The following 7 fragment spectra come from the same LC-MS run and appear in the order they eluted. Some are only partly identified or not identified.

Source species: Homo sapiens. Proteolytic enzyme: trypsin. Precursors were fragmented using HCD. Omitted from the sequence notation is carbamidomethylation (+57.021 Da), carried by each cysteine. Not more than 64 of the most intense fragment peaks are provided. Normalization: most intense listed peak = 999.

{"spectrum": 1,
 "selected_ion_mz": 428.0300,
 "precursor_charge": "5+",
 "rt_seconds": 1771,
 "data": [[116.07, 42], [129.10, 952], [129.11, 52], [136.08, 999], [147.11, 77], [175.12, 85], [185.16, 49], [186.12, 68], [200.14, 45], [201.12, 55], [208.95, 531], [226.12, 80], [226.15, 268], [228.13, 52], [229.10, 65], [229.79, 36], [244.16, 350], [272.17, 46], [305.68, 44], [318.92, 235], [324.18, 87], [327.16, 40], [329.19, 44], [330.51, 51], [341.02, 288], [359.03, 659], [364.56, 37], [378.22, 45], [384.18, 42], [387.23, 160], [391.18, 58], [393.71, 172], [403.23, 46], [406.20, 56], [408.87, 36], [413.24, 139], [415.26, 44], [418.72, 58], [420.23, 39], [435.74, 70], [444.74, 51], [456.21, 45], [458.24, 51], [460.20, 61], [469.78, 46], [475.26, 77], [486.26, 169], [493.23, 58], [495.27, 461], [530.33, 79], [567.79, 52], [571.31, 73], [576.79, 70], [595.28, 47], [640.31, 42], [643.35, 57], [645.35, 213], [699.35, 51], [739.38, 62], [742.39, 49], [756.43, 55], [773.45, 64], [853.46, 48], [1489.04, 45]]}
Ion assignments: 147.11 y1 +K, 244.16 y2 +P, 530.33 y5 +TGK, 645.35 y6 +D, 773.45 y7 +K, 387.23 y7++, 444.74 y8++ +D, 495.27 y9++ +T, 330.51 y9+++, 576.79 y10++ +Y, 415.26 b4, 643.35 b6 +PM, 756.43 b7 +I, 129.10 y1-H2O, 226.15 y2-H2O, 378.22 y7-H2O++, 435.74 y8-H2O++, 486.26 y9-H2O++, 567.79 y10-H2O++, 853.46 b8-H2O, 460.20 TDKD internal, 136.08 imm. Y
ID: KTGKPMIN[+0.9840]LYTDKDTGKPK
Conf.: 90%
Next best: KTGKPMINLYTDKDTGKPK picked at isotope +1, probability 5%
Either deamidation, or the instrument picked a heavier isotope.
Backbone bonds with an ion: 11 of 18; Protein: TATA-binding protein-associated factor 2N (TAF15, Q92804)

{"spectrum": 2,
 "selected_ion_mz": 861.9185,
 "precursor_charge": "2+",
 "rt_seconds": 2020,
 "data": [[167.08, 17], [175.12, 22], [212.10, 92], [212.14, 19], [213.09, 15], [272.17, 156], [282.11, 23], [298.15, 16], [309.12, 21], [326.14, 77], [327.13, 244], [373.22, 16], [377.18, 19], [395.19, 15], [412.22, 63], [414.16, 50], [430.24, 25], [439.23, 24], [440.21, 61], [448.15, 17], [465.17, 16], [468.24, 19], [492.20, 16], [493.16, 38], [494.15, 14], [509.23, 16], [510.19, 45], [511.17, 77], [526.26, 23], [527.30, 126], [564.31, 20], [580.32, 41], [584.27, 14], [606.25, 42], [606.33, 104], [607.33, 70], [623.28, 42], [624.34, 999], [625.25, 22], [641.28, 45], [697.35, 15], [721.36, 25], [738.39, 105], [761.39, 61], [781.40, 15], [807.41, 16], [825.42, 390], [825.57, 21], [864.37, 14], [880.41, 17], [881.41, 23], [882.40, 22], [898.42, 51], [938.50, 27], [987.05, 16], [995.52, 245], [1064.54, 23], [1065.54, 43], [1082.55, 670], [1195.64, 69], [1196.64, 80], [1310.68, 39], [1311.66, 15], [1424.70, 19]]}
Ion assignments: 175.12 y1 +R, 272.17 y2 +P, 373.22 y3 +T, 430.24 y4 +G, 527.30 y5 +P, 624.34 y6 +P, 738.39 y7 +N, 825.42 y8 +S, 938.50 y9 +I, 995.52 y10 +G, 1082.55 y11 +S, 1195.64 y12 +I, 1424.70 y14 +N[+0.9840]N, 761.39 y15++ +P, 414.16 b4, 641.28 b6 +NI, 898.42 b9 +SGI, 606.33 y6-H2O, 721.36 y7-NH3, 807.41 y8-H2O, 1064.54 y11-H2O, 1065.54 y11-NH3, 282.11 b3-NH3, 510.19 b5-H2O, 511.17 b5-NH3, 623.28 b6-H2O, 880.41 b9-H2O, 212.10 NP internal, 213.09 PN[+0.9840] internal, 327.13 PN[+0.9840]N internal, 412.22 ISNP internal, 440.21 PN[+0.9840]NI internal, 1196.64 y12 13C
ID: NSPN[+0.9840]NISGISNPPGTPR
Conf.: 75%
Next best: NSPNN[+0.9840]ISGISNPPGTPR, probability 15%; N[+0.9840]SPNNISGISNPPGTPR, probability 5%
Positional isomers that this scan does not fully resolve.
Protein: Single-stranded DNA-binding protein 3 (SSBP3, Q9BWW4)

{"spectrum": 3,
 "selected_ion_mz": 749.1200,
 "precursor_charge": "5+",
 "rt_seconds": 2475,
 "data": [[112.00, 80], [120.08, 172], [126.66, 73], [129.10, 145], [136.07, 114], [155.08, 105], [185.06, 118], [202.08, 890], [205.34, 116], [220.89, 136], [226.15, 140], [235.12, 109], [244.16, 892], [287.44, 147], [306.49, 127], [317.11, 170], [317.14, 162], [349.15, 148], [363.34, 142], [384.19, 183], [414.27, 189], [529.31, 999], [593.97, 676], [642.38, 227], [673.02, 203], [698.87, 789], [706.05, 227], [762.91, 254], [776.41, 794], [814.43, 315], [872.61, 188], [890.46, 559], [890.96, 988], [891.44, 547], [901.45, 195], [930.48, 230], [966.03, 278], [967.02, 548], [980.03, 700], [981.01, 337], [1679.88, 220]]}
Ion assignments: 244.16 y2 +PK, 414.27 y4 +GL, 642.38 y6 +ID, 814.43 y8 +GD, 901.45 y9 +S, 202.08 b2 +SN, 349.15 b3 +F, 129.10 y1-H2O, 226.15 y2-H2O, 185.06 b2-NH3, 317.11 GSDG internal, 120.08 imm. F
ID: SNFPMGPGSDGPMGGMGGMEPHHM[+15.9949]NGSLGSGDIDGLPK
Conf.: 15%
Next best: SNFPMGPGSDGPMGGMGGM[+15.9949]EPHHMNGSLGSGDIDGLPK, probability 10%; SNFPMGPGSDGPM[+15.9949]GGMGGMEPHHMNGSLGSGDIDGLPK, probability 10%; SNFPMGPGSDGPMGGM[+15.9949]GGMEPHHMNGSLGSGDIDGLPK, probability 10%; something else, probability 55%
Positional isomers that this scan does not fully resolve.

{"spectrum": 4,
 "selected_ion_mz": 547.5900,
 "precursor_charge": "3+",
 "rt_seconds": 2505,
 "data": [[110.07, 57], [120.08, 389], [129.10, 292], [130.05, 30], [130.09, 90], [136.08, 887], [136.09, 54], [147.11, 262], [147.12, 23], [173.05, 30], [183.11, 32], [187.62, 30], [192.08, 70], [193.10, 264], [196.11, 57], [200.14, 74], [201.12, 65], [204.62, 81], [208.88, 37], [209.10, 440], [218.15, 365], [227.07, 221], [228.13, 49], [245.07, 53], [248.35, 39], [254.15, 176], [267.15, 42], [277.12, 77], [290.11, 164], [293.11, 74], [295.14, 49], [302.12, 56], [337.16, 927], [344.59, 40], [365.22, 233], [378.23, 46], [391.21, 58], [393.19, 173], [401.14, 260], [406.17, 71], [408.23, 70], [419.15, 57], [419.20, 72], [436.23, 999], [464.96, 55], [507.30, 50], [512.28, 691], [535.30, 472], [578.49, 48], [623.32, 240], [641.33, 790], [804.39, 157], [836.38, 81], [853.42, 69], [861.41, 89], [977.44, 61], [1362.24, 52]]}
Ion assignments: 147.11 y1 +K, 218.15 y2 +A, 365.22 y3 +F, 183.11 y3++, 512.28 y4 +F, 641.33 y5 +E, 804.39 y6 +Y, 861.41 y7 +G, 209.10 b2 +AH, 337.16 b3 +Q, 436.23 b4 +V, 535.30 b5 +V, 836.38 b8 +EDG, 129.10 y1-H2O, 130.09 y1-NH3, 200.14 y2-H2O, 201.12 y2-NH3, 623.32 y5-H2O, 419.20 b4-NH3, 408.23 a4, 507.30 a5, 173.05 DG internal, 227.07 ED-H2O internal, 228.13 QV internal, 245.07 ED internal, 267.15 FF-CO internal, 277.12 EF internal, 293.11 YE internal, 295.14 FF internal, 110.07 imm. H, 120.08 imm. F, 136.08 imm. Y
ID: AHQVVEDGYEFFAK picked at isotope +1
Conf.: 90%
Backbone bonds with an ion: 11 of 13

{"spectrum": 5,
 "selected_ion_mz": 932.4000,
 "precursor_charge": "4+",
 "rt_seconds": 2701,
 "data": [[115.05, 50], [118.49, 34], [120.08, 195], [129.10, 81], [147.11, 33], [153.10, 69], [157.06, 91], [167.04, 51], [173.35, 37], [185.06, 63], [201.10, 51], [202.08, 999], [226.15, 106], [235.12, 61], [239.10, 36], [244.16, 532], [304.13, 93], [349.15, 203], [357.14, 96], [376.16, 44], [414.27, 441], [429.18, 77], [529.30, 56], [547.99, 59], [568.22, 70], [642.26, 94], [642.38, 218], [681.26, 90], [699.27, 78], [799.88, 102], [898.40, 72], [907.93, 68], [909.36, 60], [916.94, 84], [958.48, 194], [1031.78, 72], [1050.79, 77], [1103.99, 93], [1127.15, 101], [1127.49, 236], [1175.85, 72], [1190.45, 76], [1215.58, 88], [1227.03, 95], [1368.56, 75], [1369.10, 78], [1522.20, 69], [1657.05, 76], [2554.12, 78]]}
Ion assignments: 147.11 y1 +K, 244.16 y2 +P, 414.27 y4 +GL, 529.30 y5 +D, 642.38 y6 +I, 958.48 y10, 799.88 y16++, 916.94 y18++ +PH, 1103.99 y22++, 1369.10 y28++, 1031.78 y32+++, 1050.79 y33+++ +G, 1175.85 y36+++ +FPM, 202.08 b2 +SN, 349.15 b3 +F, 129.10 y1-H2O, 226.15 y2-H2O, 907.93 y18-H2O++, 185.06 b2-NH3, 429.18 b4-NH3, 1190.45 b24-NH3++, 115.05 GG internal, 235.12 PH internal, 357.14 PGSD internal, 376.16 FPM internal, 120.08 imm. F
ID: SNFPMGPGSDGPMGGMGGMEPHHMN[+0.9840]GSLGSGDIDGLPK
Conf.: 85%
Next best: something else, probability 15%
Backbone bonds with an ion: 14 of 37; Protein: Single-stranded DNA-binding protein 3 (SSBP3, Q9BWW4)

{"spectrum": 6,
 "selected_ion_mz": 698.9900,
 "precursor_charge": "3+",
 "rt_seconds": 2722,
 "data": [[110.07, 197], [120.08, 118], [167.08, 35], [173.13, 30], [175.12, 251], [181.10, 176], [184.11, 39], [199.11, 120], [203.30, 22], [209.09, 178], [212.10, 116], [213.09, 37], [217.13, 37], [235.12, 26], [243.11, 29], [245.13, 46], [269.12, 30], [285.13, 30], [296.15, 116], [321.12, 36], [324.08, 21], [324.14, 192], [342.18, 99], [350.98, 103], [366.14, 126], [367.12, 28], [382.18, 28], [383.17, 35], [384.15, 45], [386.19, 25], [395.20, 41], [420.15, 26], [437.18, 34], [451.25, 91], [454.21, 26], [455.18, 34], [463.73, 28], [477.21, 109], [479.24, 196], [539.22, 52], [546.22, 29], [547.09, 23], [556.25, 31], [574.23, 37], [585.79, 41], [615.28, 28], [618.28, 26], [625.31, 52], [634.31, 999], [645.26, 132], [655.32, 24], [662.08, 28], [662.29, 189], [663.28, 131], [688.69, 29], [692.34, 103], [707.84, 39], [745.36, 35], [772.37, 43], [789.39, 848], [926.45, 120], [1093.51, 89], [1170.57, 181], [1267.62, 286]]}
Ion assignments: 175.12 y1 +R, 692.34 y6, 789.39 y7 +P, 395.20 y7++, 926.45 y8 +H, 463.73 y8++, 1170.57 y10 +PF, 585.79 y10++, 1267.62 y11 +P, 634.31 y11++, 707.84 y12++ +F, 618.28 y5-NH3, 772.37 y7-NH3, 386.19 y7-H2O++, 625.31 y11-H2O++, 209.09 b2-H2O, 477.21 b5-H2O, 663.28 b7-H2O, 199.11 a2, 184.11 PN-CO internal, 212.10 PN internal, 217.13 FP-CO internal, 235.12 HP internal, 245.13 FP internal, 269.12 PNG internal, 285.13 FH internal, 342.18 FPP internal, 382.18 PFH internal, 384.15 PNGN[+0.9840] internal, 479.24 PPFH internal, 615.28 PGTMLD internal, 110.07 imm. H, 120.08 imm. F
ID: EPPNGN[+0.9840]AFPPFHPGTMLDR
Conf.: 45%
Next best: EPPN[+0.9840]GNAFPPFHPGTMLDR, probability 40%
Positional isomers that this scan does not fully resolve.
Protein: LIM domain-binding protein 1 (LDB1, Q86U70)

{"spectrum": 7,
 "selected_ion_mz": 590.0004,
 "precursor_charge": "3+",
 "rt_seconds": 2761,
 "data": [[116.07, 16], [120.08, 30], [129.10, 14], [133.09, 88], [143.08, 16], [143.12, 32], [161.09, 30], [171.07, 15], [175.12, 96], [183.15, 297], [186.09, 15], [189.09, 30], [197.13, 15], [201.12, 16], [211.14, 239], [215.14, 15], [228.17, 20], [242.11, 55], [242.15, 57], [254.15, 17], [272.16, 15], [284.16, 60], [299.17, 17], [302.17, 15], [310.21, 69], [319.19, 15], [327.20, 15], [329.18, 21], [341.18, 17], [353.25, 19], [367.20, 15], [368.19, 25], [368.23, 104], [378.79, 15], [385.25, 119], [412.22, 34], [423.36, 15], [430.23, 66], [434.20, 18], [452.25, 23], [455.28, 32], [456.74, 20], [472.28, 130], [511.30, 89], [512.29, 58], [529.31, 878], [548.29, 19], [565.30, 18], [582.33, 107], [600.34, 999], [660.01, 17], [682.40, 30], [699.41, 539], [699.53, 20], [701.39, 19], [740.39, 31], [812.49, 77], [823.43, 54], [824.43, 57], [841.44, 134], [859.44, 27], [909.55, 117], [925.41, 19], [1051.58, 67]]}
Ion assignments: 175.12 y1 +R, 385.25 y3 +PI, 472.28 y4 +S, 529.31 y5 +G, 699.41 y7 +VA, 812.49 y8 +L, 909.55 y9 +P, 455.28 y9++, 189.09 b2 +TS, 302.17 b3 +L, 430.23 b4 +Q, 859.44 b9, 368.23 y3-NH3, 511.30 y5-H2O, 171.07 b2-H2O, 284.16 b3-H2O, 412.22 b4-H2O, 582.33 b6-H2O, 740.39 b8-H2O, 841.44 b9-H2O, 1051.58 b11-H2O, 161.09 a2, 183.15 PL-CO internal, 186.09 QG internal, 197.13 LT-H2O internal, 201.12 SL internal, 211.14 PL internal, 215.14 LT internal, 242.11 GSP internal, 242.15 LQ internal, 254.15 GLT-H2O internal, 272.16 GLT internal, 299.17 LQG internal, 310.21 PLV internal, 329.18 SLQ internal
ID: TSLQGLTGTPLVAGSPIR
Conf.: 99%
Backbone bonds with an ion: 10 of 17; Protein: Insulin gene enhancer protein ISL-2 (ISL2, Q96A47)